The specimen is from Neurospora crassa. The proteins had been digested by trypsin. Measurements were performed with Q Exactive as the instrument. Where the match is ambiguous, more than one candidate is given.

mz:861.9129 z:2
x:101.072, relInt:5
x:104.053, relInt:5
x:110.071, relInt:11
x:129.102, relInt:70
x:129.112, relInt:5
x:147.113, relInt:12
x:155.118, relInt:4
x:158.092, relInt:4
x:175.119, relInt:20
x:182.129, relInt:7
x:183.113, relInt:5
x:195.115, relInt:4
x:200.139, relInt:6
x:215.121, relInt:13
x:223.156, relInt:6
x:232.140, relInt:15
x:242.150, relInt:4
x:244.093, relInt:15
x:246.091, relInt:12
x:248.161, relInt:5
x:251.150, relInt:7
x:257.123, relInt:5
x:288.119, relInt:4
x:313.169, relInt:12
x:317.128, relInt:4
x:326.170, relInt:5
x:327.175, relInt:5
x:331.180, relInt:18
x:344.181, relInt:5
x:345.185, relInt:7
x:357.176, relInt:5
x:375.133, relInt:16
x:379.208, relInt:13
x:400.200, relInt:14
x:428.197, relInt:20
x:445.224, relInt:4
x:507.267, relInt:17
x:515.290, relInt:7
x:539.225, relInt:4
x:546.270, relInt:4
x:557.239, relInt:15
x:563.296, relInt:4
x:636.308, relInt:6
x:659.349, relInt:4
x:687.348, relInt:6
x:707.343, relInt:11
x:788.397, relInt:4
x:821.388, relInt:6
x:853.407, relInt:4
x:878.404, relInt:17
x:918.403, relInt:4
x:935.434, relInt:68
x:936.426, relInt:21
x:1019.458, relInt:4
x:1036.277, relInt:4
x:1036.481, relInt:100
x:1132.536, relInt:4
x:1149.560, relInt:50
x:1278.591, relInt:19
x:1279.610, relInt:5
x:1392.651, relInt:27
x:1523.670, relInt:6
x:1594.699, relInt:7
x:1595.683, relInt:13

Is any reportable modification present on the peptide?
Negative.

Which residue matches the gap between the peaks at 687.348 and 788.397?
Measured gap 101.049 versus residue mass 101.048: a match to threonine (T).

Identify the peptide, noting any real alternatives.
KAMNELTGGNAEQFGR (confidence 99%)

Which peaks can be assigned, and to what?
175.119  y1
232.140  y2
379.208  y3
507.267  y4
636.308  y5
707.343  y6
821.388  y7
878.404  y8
935.434  y9
1036.481  y10
1149.560  y11
1278.591  y12
1392.651  y13
1523.670  y14
200.139  b2
331.180  b3
445.224  b4
687.348  b6
788.397  b7
158.092  y1-NH3
918.403  y9-NH3
1019.458  y10-NH3
1132.536  y11-NH3
182.129  b2-H2O
183.113  b2-NH3
313.169  b3-H2O
428.197  b4-NH3
557.239  b5-NH3
659.349  a6
853.407  p-NH3^2+
244.093  int NE
246.091  int MN
317.128  int AMN
326.170  int ELT-H2O
344.181  int ELT
357.176  int NEL
375.133  int MNE
101.072  Imm-Q
104.053  Imm-M
129.112  Imm-R

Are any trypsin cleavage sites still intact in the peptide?
1 (after K1).

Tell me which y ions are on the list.
y1, y2, y3, y4, y5, y6, y7, y8, y9, y10, y11, y12, y13 and y14.

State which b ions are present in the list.
b2, b3, b4, b6 and b7.

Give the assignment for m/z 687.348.
Assignment for m/z 687.348: b6, i.e. the first 6 residues (KAMNEL), charge 1+.